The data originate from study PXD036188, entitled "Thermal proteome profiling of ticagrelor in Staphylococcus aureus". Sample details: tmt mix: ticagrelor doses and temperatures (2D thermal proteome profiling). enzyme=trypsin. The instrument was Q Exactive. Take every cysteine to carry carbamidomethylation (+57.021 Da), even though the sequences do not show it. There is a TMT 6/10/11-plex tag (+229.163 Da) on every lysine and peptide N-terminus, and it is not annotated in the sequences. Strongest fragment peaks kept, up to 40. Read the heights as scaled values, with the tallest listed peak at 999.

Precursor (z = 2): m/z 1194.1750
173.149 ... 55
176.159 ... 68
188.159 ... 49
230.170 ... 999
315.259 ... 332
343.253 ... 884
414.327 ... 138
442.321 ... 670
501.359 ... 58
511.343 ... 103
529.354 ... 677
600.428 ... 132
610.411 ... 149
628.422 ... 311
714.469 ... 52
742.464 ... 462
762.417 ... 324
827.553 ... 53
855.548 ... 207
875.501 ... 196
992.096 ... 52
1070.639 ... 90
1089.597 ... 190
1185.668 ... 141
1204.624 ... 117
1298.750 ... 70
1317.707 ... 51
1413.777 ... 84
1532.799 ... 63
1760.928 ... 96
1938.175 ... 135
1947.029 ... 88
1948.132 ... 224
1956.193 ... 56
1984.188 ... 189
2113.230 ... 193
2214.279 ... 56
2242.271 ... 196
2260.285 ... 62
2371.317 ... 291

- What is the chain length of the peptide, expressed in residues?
  Length: 17 residues.

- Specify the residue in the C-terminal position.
  Glutamine [Q].

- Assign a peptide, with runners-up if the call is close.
  LVSVNLNTIDDVLKEEQ, 0.99

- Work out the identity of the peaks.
  230.170 [intact tag], 343.253 [b1], 529.354 [b3], 442.321 [b2], 742.464 [b5], 315.259 [a1], 762.417 [y4], 628.422 [b4], 855.548 [b6], 875.501 [y5], 1089.597 [y7], 610.411 [b4-18], 1185.668 [precursor-17^2+], 414.327 [a2], 600.428 [a4], 1204.624 [y8], 511.343 [b3-18], 1070.639 [b8], 1413.777 [b11], 1298.750 [b10], 1532.799 [y11], 501.359 [a3], 827.553 [a6], 714.469 [a5], 992.096 [b14^2+], 1317.707 [y9]

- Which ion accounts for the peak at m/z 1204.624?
  The annotation at m/z 1204.624 is y8, which stands for the last 8 residues (DDVLKEEQ), charge 1+.